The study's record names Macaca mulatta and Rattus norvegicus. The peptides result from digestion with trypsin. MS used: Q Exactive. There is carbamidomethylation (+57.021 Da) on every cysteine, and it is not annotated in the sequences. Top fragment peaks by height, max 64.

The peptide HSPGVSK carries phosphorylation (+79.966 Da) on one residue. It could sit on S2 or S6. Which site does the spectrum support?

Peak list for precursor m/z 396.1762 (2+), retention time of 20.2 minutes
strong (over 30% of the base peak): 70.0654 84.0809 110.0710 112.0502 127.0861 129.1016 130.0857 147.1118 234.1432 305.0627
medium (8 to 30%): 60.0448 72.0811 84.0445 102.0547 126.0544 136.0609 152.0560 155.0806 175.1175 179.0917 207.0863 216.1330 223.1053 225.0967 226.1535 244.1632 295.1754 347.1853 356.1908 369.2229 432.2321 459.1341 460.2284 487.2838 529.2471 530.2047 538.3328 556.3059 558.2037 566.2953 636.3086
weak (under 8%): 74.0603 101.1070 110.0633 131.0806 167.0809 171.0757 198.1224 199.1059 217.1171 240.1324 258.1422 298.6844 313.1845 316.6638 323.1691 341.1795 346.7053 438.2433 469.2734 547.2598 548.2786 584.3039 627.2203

Result: site S2, HS(ph)PGVSK. It is S2, and not S6, that fits y2 at 234.1432, b2 at 305.0627 and y5 at 487.2838.

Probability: 99%
Matched peaks:
immonium S: 60.0448
immonium P: 70.0654
immonium V: 72.0811
immonium K-NH3: 84.0809
immonium K: 101.1070
immonium H: 110.0710
internal-PG-CO: 127.0861
y1-H2O: 129.1016
y1-NH3: 130.0857
y1: 147.1118
internal-PG: 155.0806
b2-H3PO4: 207.0863
y2-H2O: 216.1330
y2-NH3: 217.1171
y2: 234.1432
b2: 305.0627
internal-PGVS: 341.1795
parent-H3PO4(2+): 347.1853
b4: 459.1341
b5-H3PO4: 460.2284
y5-H2O: 469.2734
y5: 487.2838
a5: 530.2047
b6-H3PO4: 547.2598
y6-H3PO4: 556.3059
b5: 558.2037
b6-H2O: 627.2203